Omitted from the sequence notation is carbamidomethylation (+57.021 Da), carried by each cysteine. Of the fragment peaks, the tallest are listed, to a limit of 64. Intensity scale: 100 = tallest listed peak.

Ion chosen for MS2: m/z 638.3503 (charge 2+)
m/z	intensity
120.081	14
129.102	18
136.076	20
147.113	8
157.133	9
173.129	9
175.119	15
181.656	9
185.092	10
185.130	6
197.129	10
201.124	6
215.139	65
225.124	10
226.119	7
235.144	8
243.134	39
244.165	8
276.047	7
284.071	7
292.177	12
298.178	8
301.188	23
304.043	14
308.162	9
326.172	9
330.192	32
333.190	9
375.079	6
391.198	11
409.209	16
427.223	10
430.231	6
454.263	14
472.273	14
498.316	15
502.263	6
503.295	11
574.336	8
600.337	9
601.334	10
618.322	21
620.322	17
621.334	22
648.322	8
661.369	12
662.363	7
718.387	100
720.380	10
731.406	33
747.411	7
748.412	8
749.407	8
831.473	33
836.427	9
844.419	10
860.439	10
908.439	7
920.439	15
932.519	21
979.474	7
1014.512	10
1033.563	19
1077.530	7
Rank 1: ELTTLGSAAVGTR - confident, 99%
Formula: C53H94N16O20
Explained intensity: 39%
Source protein: Riboflavin synthase (ribE, P9WK35)
Protein positions: 169-181
Species: Mycobacterium tuberculosis
Measured neutral mass: 1274.686 Da
Order not fixed by the main ion series: E1-L2, A9-V10, G11-T12
Fragment assignments: 175.12 [y1], 333.19 [y3], 503.30 [y5], 574.34 [y6], 661.37 [y7], 718.39 [y8], 831.47 [y9], 932.52 [y10], 1033.56 [y11], 243.13 [b2], 225.12 [b2-H2O], 326.17 [b3-H2O], 427.22 [b4-H2O], 215.14 [a2]

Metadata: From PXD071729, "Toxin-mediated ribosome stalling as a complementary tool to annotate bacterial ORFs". The sample material stems from Mycobacterium tuberculosis H37Rv. The protease here was trypsin. Analysis was carried out on Orbitrap Eclipse.